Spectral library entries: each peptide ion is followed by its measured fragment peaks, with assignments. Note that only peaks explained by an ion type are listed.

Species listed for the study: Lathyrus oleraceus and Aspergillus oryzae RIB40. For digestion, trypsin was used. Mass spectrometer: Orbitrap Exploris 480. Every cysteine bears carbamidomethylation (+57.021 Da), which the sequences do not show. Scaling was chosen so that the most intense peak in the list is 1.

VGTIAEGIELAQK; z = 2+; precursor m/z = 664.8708
1229.698,0.099 = y12
1071.614,0.131 = y10
958.520,1.000 = y9
887.485,0.492 = y8
758.443,0.471 = y7
588.337,0.254 = y5
459.293,0.167 = y4
353.224,0.119 = b4-H2O
346.210,0.157 = y3
275.170,0.103 = y2
258.144,0.614 = b3
240.134,0.204 = b3-H2O
215.139,0.164 = int(TI)
201.087,0.143 = int(AE)
197.128,0.087 = int(TI-H2O)
187.145,0.291 = int(TI-CO)
173.093,0.123 = int(AE-CO)
159.077,0.135 = int(GT)
157.098,0.159 = b2
147.113,0.167 = y1
Assignment confidence: confident, 99%

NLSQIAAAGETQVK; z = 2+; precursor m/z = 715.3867
1202.641,0.476 = y12
1115.601,0.155 = y11
1098.577,0.075 = y11-NH3
987.549,0.431 = y10
874.464,1.000 = y9
857.443,0.049 = y9-NH3
803.426,0.493 = y8
732.391,0.386 = y7
661.353,0.333 = y6
556.311,0.114 = b5
549.299,0.052 = y11-H2O++
475.289,0.118 = y4
443.223,0.128 = b4
425.212,0.154 = b4-H2O
374.240,0.054 = y3
329.184,0.113 = int(LSQ)
315.167,0.082 = b3
311.173,0.058 = int(LSQ-H2O)
297.156,0.106 = b3-H2O
246.180,0.040 = y2
228.135,0.605 = b2
216.098,0.239 = int(SQ)
211.108,0.053 = b2-NH3
200.139,0.735 = a2
198.087,0.043 = int(SQ-H2O)
147.113,0.139 = y1
130.087,0.054 = y1-NH3
129.103,0.077 = y1-H2O
Assignment confidence: confident, 99%